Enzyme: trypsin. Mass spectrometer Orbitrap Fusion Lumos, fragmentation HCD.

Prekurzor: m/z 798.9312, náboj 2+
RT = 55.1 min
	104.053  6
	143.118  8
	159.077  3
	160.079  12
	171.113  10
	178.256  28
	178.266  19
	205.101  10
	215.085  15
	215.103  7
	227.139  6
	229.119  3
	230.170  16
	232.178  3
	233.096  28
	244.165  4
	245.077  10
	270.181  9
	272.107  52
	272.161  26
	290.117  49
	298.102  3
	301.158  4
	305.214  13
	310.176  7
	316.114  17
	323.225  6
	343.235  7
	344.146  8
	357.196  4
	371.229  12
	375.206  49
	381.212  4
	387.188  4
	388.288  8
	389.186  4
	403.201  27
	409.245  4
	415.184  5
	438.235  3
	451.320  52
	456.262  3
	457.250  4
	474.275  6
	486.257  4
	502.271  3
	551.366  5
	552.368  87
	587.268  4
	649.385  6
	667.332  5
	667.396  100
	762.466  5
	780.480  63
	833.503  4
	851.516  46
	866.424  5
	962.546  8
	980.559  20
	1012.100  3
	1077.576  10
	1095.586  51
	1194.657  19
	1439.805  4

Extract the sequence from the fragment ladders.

Precursor (2+) at m/z 798.9312: neutral mass 1595.848 Da.

Stepping through the y ions from the C-terminus, beginning from water plus a proton (19.018):
y1 451.320: +432.302 = K(+304.21)
y2 552.368: +101.048 = T
y3 667.396: +115.028 = D
y4 780.480: +113.084 = L/I
y5 851.516: +71.036 = A
y6 980.559: +129.043 = E
y7 1095.586: +115.027 = D
y8 1194.657: +99.071 = V
Gap between the last y ion and the whole peptide (MH+): 402.20 = an unread stretch

b series, read from the N-terminus, beginning at a proton (1.007):
b2 233.096: +232.089 = possibly M + T (order not shown)
b3 290.117: +57.021 = G
b4 403.201: +113.084 = L/I
b5 502.271: +99.070 = V

The steps fix <232.089>GLVDEALDTK[+304.2071], where a mass stands for residues that they leave open. L is written for L/I.

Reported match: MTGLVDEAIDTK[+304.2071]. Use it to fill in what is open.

- MT: calculated 232.088, observed 232.089
Peptide mass: 1595.840 Da (calculated).

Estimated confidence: very strong
Assigned peaks: 104.053 -> immonium M, 143.118 -> int. GL-CO, 159.077 -> int. TG, 171.113 -> int. GL, 205.101 -> a2+, 215.085 -> b2-H2O+, 215.103 -> int. VD, 229.119 -> int. ID, 233.096 -> b2+, 245.077 -> int. DE, 270.181 -> int. GLV, 272.107 -> b3-H2O+, 272.161 -> int. TGL, 290.117 -> b3+, 298.102 -> int. DEA-H2O, 305.214 -> intact tag, 316.114 -> int. DEA, 344.146 -> int. VDE, 371.229 -> int. TGLV, 375.206 -> a4+, 403.201 -> b4+, 415.184 -> int. VDEA, 451.320 -> y1+, 474.275 -> a5+, 502.271 -> b5+, 552.368 -> y2+, 649.385 -> y3-H2O+, 667.396 -> y3+, 762.466 -> y4-H2O+, 780.480 -> y4+, 833.503 -> y5-H2O+, 851.516 -> y5+, 962.546 -> y6-H2O+, 980.559 -> y6+, 1077.576 -> y7-H2O+, 1095.586 -> y7+, 1194.657 -> y8+